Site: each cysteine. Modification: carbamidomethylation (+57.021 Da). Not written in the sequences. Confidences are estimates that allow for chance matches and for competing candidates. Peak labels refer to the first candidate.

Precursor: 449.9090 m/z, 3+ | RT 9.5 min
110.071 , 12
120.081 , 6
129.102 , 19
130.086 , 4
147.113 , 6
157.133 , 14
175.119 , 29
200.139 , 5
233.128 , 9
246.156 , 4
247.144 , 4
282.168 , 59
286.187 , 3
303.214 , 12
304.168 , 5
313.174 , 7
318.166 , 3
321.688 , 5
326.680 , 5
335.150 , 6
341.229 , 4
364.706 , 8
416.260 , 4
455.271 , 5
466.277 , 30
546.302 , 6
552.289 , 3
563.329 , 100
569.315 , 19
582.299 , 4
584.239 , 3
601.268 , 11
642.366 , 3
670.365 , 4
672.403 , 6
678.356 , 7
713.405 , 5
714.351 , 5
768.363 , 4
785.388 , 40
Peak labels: 175.119 = y1, 303.214 = y2, 466.277 = y3, 563.329 = y4, 282.168 = y4^2+, 678.356 = y5, 582.299 = y9^2+, 341.229 = b3, 455.271 = b4, 569.315 = b5, 670.365 = b6, 785.388 = b7, 286.187 = y2-NH3, 546.302 = y4-NH3, 552.289 = b5-NH3, 326.680 = b6-H2O^2+, 768.363 = b7-NH3, 157.133 = a2, 642.366 = a6
Possible sequences:
- ALRNNTDPYKR	0.99
Mods: none | Molecular formula: C57H94N20O18 | Theoretical neutral mass: 1346.7055 Da | Precursor error: -0.2 ppm | Explained intensity: 72% | Cleavages seen: 9 of 10 | Protein match: Nuclear pore complex protein Nup93 (NUP93, Q8N1F7) | Residues: 378-388 | Species: Homo sapiens | Neutral mass: 1346.705 Da | Residues whose order the peaks leave open: A1-L2

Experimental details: The sample was prepared from Homo sapiens. Conditions of this sample: material: right atrium biopsy; clinical group: mitral valve regurgitation; fraction: 1. The proteins underwent trypsin digestion. Spectra were acquired by HCD fragmentation; the instrument was Q Exactive.